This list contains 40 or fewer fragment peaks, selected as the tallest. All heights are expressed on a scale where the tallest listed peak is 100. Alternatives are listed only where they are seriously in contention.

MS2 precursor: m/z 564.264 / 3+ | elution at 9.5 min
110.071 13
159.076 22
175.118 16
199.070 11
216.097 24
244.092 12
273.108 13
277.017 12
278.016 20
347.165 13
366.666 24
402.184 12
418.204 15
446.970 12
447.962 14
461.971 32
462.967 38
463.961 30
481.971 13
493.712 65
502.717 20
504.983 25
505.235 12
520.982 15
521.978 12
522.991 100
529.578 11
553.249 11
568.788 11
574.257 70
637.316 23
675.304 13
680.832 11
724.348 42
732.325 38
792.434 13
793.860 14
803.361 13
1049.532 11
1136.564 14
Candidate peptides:
1. NESSHSQETQRPYK - 0.90
Modified residues: none | Chemical formula: C69H107N23O27 | Matched intensity: 20% | Bonds covered: 6 of 13 | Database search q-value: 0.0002 | Observed mass: 1689.770 Da | Order not fixed by the main ion series: N1-E2, Q7-E8, T9-K14
Fragment annotation: 724.348 y12 2+; 216.097 a2; 637.316 y10 2+; 1136.564 y9; 110.071 imm(H); 792.434 y6; 244.092 b2; 1049.532 y8; 680.832 y11 2+; 568.788 y9 2+

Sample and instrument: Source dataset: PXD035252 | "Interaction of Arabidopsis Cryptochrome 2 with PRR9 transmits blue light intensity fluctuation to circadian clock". The biological source of the sample is Arabidopsis thaliana. The sample: genotype: PRR9:PRR9-GFP transgenic; material: seedlings; treatment: blue light 40 µmol m-2 s-1; time: 5 h blue light from ZT0 (ZT5); medium: MS medium with 3% sucrose; extract: GFP-Trap immunoprecipitation of PRR9-GFP, on-bead trypsin digest. enzyme=trypsin. Fragmentation by HCD; spectra measured on Orbitrap Fusion Lumos.